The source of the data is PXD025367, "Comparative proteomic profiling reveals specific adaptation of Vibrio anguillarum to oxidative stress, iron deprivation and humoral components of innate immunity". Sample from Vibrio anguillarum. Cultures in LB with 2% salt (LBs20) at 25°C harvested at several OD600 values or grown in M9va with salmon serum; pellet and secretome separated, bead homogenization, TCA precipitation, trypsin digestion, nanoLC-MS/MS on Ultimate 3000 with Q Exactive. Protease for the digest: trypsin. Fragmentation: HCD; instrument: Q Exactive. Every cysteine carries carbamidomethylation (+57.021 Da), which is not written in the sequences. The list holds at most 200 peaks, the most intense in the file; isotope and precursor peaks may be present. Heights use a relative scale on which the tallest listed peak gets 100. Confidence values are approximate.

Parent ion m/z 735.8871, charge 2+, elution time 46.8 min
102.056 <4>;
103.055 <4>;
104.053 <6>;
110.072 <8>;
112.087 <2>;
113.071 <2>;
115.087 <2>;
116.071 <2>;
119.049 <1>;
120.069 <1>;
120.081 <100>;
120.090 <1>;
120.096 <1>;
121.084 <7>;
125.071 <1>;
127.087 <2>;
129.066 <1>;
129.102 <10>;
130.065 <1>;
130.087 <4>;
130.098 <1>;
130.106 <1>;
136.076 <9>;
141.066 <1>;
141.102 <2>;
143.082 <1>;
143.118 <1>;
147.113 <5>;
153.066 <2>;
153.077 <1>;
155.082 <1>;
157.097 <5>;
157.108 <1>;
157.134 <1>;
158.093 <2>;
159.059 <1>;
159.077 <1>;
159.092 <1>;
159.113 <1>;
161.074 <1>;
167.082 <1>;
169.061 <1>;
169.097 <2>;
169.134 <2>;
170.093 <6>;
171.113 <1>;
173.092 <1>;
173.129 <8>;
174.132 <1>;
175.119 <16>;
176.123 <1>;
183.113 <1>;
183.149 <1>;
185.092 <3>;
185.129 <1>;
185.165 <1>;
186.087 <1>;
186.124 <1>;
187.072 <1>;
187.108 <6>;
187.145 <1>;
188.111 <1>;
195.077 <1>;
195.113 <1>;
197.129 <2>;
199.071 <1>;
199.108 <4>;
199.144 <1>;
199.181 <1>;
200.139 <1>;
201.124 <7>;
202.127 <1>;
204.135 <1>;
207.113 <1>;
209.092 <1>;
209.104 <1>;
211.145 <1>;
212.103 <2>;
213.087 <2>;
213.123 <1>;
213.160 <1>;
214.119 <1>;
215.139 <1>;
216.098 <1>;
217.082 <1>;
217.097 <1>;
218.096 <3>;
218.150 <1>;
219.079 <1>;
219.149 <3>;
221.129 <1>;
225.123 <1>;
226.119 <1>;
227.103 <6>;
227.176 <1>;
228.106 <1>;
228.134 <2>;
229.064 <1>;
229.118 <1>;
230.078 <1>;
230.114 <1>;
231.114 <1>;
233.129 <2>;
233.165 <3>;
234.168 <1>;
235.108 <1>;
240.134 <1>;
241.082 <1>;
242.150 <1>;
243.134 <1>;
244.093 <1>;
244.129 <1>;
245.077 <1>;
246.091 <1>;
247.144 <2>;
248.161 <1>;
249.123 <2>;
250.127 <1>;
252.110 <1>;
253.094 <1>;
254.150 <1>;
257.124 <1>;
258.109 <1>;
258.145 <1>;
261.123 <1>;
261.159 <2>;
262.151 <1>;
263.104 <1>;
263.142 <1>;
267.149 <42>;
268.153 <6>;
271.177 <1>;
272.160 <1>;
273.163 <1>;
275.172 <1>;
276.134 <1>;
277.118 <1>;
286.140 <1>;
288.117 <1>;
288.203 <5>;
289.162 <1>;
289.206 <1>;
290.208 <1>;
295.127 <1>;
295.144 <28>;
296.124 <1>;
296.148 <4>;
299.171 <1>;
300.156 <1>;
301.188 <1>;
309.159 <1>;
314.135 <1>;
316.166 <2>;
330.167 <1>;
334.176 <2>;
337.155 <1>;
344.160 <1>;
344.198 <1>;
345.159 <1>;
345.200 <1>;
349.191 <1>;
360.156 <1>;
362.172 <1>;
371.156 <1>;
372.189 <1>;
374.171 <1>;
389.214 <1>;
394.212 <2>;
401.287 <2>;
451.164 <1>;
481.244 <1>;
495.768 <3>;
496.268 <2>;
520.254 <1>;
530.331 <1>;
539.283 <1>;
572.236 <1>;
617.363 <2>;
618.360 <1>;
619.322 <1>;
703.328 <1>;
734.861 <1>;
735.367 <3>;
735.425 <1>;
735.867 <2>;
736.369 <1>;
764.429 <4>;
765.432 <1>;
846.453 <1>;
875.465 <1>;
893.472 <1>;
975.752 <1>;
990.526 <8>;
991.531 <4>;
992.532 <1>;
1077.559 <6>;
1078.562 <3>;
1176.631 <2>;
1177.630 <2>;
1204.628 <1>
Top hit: FFVSPEFSEILR - 0.99
PTMs: none
Theoretical neutral mass: 1469.7555 Da
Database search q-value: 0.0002
Peak assignments: 102.056: imm. E; 112.087: imm. R-NH3; 120.081: imm. F; 121.084: imm. F iso1; 157.097: int. SP-CO; 157.108: y1-H2O; 158.093: y1-NH3; 159.113: int. VS-CO; 167.082: int. SP-H2O; 169.097: int. VS-H2O; 175.119: y1; 176.123: y1 iso1; 185.092: int. SP; 187.108: int. VS; 188.111: int. VS iso1; 199.071: int. SE-H2O; 199.108: int. PE-CO; 199.181: int. IL-CO; 207.113: int. FS-CO; 209.092: int. PE-H2O; 215.139: int. EI-CO; 217.082: int. SE; 217.097: int. FS-H2O; 219.149: int. FV-CO; 225.123: int. EI-H2O; 227.103: int. PE; 227.176: int. IL; 228.106: int. PE iso1; 235.108: int. FS; 243.134: int. EI; 247.144: int. FV; 249.123: int. EF-CO; 250.127: int. EF-CO iso1; 267.149: a2; 268.153: a2 iso1; 271.177: y2-NH3; 277.118: int. EF; 288.203: y2; 289.206: y2 iso1; 290.208: y2 iso2; 295.144: b2; 296.124: int. SPE-H2O; 296.148: b2 iso1; 314.135: int. SPE; 316.166: int. FVS-H2O; 330.167: int. SEI; 334.176: int. FVS; 374.171: int. PEF; 394.212: b3; 401.287: y3; 481.244: b4; 495.768: y8^2; 496.268: y8^2 iso1; 530.331: y4; 539.283: y9^2; 617.363: y5; 703.328: int. PEFSEI; 764.429: y6; 765.432: y6 iso1; 875.465: y7-H2O; 893.472: y7; 990.526: y8; 991.531: y8 iso1; 992.532: y8 iso2; 1077.559: y9; 1078.562: y9 iso1; 1176.631: y10; 1177.630: y10 iso1